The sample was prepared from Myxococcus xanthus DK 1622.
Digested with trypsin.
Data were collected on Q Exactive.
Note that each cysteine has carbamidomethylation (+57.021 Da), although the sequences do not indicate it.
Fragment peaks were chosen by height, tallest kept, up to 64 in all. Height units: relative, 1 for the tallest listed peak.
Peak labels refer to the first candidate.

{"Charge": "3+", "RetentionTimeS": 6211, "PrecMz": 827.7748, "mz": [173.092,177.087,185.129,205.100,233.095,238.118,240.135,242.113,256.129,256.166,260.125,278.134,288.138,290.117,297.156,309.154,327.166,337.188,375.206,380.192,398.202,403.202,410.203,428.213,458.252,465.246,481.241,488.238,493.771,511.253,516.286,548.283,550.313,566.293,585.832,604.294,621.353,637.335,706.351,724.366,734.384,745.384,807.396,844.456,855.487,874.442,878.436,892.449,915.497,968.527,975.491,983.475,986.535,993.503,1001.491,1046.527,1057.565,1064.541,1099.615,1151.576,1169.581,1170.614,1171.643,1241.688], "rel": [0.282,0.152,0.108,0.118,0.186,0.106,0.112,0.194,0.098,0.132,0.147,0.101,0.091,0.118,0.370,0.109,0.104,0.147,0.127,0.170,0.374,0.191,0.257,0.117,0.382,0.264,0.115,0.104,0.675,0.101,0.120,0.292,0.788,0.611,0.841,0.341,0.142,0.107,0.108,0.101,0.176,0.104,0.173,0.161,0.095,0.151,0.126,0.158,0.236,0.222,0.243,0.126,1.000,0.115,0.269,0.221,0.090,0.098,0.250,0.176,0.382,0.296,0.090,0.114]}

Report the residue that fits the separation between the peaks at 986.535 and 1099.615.
The two peaks differ by 113.080; this matches leucine or isoleucine (L/I), residue mass 113.084.

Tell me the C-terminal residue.
Serine, i.e. S.

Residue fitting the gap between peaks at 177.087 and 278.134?
The distance between the peaks is 101.047, which fits the residue mass of threonine (T), 101.048.

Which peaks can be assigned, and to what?
986.535 -> b10; 566.293 -> int(PAPAQT); 1169.581 -> y13; 398.202 -> int(PAQT); 297.156 -> int(PAQ); 604.294 -> y7; 1001.491 -> y11; 465.246 -> int(PAPAQ); 1099.615 -> b11; 915.497 -> b9; 968.527 -> b10-H2O; 403.202 -> b4; 233.095 -> b2; 1151.576 -> y13-H2O; 844.456 -> b8; 177.087 -> y2; 260.125 -> y3-H2O; 337.188 -> int(APAP); 256.166 -> int(AAL); 375.206 -> a4; 983.475 -> y11-H2O; 516.286 -> b5; 205.100 -> a2; 290.117 -> b3; 428.213 -> int(PASAT); 1241.688 -> b13; 240.135 -> int(AAP); 309.154 -> int(QTP-H2O); 238.118 -> int(PAS-H2O); 327.166 -> int(QTP); 745.384 -> b7; 278.134 -> y3; 256.129 -> int(PAS)

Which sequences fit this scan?
MTGLLTQVAALAAAPAPAQTPASATAS
Est. probability: 99%
Close rivals: -